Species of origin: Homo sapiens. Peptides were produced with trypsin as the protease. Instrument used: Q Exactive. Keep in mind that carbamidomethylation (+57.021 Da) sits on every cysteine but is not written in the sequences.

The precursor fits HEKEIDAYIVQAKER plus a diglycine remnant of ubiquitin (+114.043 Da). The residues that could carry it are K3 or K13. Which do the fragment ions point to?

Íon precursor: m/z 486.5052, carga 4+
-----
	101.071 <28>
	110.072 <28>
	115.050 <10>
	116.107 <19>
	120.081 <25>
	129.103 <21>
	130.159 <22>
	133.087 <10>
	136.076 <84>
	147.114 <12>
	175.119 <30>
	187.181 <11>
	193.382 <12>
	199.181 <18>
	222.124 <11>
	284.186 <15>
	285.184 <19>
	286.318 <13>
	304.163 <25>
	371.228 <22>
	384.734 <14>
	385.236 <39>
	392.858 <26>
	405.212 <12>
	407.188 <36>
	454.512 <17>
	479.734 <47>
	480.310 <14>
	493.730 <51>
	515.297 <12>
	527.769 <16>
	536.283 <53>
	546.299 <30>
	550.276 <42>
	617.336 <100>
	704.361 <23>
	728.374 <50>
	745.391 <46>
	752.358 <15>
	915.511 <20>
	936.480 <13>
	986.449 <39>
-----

The modified residue is K13: HEKEIDAYIVQAK(+114.04)ER. The ion evidence from b8^2+ at 493.730, y4 at 617.336 and y5 at 745.391 matches a modified K13 and not a modification on K3.

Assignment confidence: very high, 99%
Fragment matches:
  175.119 y1
  304.163 y2
  546.299 y3
  617.336 y4
  745.391 y5
  752.358 b6
  986.449 b8
  493.730 b8^2+
  550.276 b9^2+
  728.374 y5-NH3
  371.228 internal-KEI
  101.071 Q immonium
  110.072 H immonium
  136.076 Y immonium